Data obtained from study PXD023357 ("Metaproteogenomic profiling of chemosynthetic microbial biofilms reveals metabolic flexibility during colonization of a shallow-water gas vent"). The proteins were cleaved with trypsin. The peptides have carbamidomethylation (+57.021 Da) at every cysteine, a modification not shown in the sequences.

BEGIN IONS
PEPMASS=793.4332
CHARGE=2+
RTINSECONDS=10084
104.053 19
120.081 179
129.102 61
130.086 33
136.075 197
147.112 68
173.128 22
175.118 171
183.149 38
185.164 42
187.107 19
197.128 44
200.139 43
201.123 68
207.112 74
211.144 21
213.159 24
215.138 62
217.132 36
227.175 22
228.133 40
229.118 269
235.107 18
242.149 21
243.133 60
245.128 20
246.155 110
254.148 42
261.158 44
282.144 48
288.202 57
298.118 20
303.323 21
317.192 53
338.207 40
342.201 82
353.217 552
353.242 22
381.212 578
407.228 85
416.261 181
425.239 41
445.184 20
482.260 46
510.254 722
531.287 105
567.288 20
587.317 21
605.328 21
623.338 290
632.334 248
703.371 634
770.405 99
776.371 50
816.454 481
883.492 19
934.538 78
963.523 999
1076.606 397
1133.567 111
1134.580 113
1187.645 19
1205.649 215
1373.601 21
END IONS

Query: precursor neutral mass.
1584.852 Da, found by subtracting 1.00728 from the m/z and multiplying the difference by 2.

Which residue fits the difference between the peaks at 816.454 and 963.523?
Gap 147.069: phenylalanine (F), residue mass 147.068.

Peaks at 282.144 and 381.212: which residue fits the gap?
Taking the difference yields 99.068, in agreement with valine (V), residue mass 99.068.

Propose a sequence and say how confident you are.
[Gln->pyro-Glu]-QGLVEIFIATDVAAR - very high

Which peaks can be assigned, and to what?
175.118 -> y1, 246.155 -> y2, 317.192 -> y3, 416.261 -> y4, 531.287 -> y5, 632.334 -> y6, 703.371 -> y7, 816.454 -> y8, 963.523 -> y9, 482.260 -> y9^2+, 1076.606 -> y10, 1205.649 -> y11, 282.144 -> b3, 381.212 -> b4, 510.254 -> b5, 623.338 -> b6, 770.405 -> b7, 883.492 -> b8, 1187.645 -> y11-18, 605.328 -> b6-18, 254.148 -> a3, 353.217 -> a4, 185.164 -> int(LV-28), 201.123 -> int(VE-28), 213.159 -> int(LV), 215.138 -> int(EI-28), 229.118 -> int(VE), 242.149 -> int(VAA), 243.133 -> int(EI), 261.158 -> int(IF), 342.201 -> int(LVE), 120.081 -> imm F

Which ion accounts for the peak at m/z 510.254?
m/z 510.254 = b5; the first 5 residues (QGLVE), charge 1+.

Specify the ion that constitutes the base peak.
m/z 963.523 represents y9, namely the last 9 residues (FIATDVAAR), charge 1+.

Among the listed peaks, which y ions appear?
y1, y2, y3, y4, y5, y6, y7, y8, y9, y10 and y11.

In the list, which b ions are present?
b3, b4, b5, b6, b7 and b8.